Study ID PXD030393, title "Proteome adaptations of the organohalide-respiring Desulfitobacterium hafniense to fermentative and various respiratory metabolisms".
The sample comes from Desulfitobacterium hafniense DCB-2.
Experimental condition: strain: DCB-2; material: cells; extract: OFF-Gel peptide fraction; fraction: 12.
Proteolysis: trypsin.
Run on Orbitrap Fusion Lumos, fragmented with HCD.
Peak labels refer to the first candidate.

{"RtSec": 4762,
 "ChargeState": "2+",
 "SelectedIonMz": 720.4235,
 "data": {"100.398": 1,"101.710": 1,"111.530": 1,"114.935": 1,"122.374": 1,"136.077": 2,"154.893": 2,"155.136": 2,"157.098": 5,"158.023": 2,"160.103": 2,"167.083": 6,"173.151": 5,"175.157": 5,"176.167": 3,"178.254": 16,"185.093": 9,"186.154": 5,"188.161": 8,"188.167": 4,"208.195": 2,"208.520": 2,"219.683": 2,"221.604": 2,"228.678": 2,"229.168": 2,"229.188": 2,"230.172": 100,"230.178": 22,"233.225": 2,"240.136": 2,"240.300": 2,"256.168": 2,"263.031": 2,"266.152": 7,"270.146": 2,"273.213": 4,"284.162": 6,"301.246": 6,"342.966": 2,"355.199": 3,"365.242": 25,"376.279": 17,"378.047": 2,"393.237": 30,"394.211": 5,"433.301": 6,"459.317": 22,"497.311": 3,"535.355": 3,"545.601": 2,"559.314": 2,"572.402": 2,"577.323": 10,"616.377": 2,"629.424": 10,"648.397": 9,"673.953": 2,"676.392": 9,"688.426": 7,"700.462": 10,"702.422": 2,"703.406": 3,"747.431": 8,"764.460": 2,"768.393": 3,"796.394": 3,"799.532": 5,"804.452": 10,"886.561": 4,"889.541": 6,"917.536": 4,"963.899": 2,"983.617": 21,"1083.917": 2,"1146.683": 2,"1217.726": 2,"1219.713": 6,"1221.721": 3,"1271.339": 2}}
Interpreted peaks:
* 376.279 = y1
* 764.460 = y5
* 393.237 = b1
* 577.323 = b3
* 676.392 = b4
* 747.431 = b5
* 804.452 = b6
* 917.536 = b7
* 459.317 = y2-CH4SO
* 572.402 = y3-CH4SO
* 629.424 = y4-CH4SO
* 700.462 = y5-CH4SO
* 799.532 = y6-CH4SO
* 886.561 = y7-CH4SO
* 983.617 = y8-CH4SO
* 559.314 = b3-H2O
* 365.242 = a1
* 648.397 = a4
* 889.541 = a7
* 688.426 = parent-CH4SO++
* 266.152 = int PSV-H2O
* 284.162 = int PSV
* 355.199 = int PSVA
* 136.077 = Imm-Y
* 230.172 = whole tag
Sequence: [TMT6plex]-YPSVAGIM[Oxidation]K[TMT6plex] (99%)
Mods: a TMT 6/10/11-plex tag on the N-terminus, oxidation on M8 and a TMT 6/10/11-plex tag on K9
Precursor error: +4.5 ppm
Matched intensity: 63%
Bonds covered: 7 of 8
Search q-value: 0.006
Residues whose order the peaks leave open: P2-S3